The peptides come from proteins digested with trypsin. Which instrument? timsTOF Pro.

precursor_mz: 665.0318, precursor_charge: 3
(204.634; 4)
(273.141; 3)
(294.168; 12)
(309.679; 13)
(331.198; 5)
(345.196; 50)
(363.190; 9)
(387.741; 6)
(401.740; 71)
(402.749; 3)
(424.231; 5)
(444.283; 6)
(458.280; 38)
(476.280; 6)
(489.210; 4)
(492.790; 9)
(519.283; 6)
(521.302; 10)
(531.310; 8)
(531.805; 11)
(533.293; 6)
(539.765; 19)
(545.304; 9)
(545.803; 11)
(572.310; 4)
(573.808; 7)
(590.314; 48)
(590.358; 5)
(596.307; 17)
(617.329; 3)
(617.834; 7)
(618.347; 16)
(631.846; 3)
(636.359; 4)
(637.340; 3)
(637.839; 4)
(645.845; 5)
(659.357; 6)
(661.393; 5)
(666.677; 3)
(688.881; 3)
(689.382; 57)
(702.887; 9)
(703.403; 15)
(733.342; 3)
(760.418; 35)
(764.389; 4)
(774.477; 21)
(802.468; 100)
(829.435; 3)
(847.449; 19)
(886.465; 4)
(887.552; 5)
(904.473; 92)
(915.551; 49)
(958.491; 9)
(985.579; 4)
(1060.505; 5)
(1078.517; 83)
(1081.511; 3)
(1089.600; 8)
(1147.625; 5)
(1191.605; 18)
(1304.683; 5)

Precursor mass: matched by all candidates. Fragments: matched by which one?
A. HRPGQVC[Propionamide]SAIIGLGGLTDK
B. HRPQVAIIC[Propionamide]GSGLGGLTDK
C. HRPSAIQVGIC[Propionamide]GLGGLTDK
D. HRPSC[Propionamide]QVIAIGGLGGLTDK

HRPQVAIIC[Propionamide]GSGLGGLTDK, candidate B. Totals of matched b and y ions: 9 for A, 29 for B, 9 for C and 9 for D.

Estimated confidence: near certain
Fragment annotation: 294.17 b2; 309.68 b5^2+; 345.20 b6^2+; 363.19 y3; 401.74 b7^2+; 424.23 y9^2+; 458.28 b8^2+; 476.28 y4; 519.28 b4; 533.29 y5; 539.77 y11^2+; 545.30 b9^2+; 545.80 b9^2+ isotope; 572.31 y6-18; 573.81 b10^2+; 590.31 y6; 596.31 y12^2+; 617.33 b11^2+; 618.35 b5; 645.85 b12^2+; 659.36 prec-17^3+; 661.39 a6; 689.38 b6; 703.40 y7; 760.42 y8; 774.48 a7; 802.47 b7; 829.44 y9-18; 847.45 y9; 886.47 y10-18; 887.55 a8; 904.47 y10; 915.55 b8; 1060.51 y11-18; 1078.52 y11; 1089.60 b9; 1191.61 y12; 1304.68 y13